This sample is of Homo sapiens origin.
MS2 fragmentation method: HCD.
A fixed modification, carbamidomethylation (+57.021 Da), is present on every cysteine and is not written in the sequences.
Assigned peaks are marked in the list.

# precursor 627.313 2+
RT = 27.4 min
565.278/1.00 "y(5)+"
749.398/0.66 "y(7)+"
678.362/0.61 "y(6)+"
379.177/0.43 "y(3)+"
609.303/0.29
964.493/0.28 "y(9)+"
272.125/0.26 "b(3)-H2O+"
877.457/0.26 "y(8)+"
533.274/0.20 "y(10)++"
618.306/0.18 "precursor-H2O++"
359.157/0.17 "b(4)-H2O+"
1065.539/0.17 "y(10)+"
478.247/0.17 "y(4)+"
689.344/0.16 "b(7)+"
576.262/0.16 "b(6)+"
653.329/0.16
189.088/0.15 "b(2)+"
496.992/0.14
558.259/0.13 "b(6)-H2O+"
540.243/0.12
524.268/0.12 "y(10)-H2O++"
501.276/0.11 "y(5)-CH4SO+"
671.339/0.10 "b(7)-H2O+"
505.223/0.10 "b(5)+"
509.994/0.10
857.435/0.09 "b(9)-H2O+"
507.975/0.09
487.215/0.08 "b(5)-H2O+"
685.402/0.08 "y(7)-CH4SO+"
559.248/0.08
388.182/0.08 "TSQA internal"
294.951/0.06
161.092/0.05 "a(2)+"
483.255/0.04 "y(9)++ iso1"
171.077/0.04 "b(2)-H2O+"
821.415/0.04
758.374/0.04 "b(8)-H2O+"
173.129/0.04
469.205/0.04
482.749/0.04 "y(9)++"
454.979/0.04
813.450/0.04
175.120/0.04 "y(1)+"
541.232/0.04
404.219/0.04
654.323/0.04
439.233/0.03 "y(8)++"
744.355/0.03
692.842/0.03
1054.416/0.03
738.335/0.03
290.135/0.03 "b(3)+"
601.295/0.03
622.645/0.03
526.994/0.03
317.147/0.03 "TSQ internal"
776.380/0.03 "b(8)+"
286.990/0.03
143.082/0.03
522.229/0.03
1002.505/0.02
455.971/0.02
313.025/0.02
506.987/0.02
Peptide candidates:
- STTSQAISVGM[Oxidation]R (99%)
Molecular formula: C49H88N16O20S
Calculated mass: 1252.6082 Da
Share of listed intensity explained: 78%
Cleavages seen: 9 of 11
From protein: Zinc phosphodiesterase ELAC protein 2 (ELAC2, Q9BQ52)
Location: 703-714
Taxon: Homo sapiens
Order not fixed by the main ion series: S1-T2, G10-M11